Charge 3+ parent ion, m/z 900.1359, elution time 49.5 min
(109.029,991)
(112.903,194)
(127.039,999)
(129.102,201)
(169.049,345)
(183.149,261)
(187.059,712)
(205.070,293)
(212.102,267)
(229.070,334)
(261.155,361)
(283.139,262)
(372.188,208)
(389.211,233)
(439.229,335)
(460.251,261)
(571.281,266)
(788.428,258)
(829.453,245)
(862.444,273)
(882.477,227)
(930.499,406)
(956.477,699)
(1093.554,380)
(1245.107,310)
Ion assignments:
261.155: y2 +NK
389.211: y3 +Q
460.251: y4 +A
829.453: y7 +LQQ
930.499: y8 +T
1093.554: y9 +Y
862.444: y24+++
788.428: b8
129.102: y1-H2O
372.188: y3-NH3
571.281: y5-NH3
183.149: a2
283.139: PNA internal
439.229: PNAGV internal
Leading candidate: LPNAGVVHPTFASADKYTLQQAQNK
How sure: very likely, 90%
Next best: none
Mods: none; Chemical formula: C120H188N34O37; Theoretical neutral mass: 2697.3875 Da; Mass error: -0.6 ppm; Protein match: Class I hydrophobin B (rodB, E9QT94); Protein positions: 17-41; Residues the ladder does not order: P2-H8, P9-K16, L19-Q21, N24-K25

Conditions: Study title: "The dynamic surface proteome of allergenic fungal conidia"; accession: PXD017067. Enzyme used for proteolysis: trypsin. The peptides were measured on Q Exactive.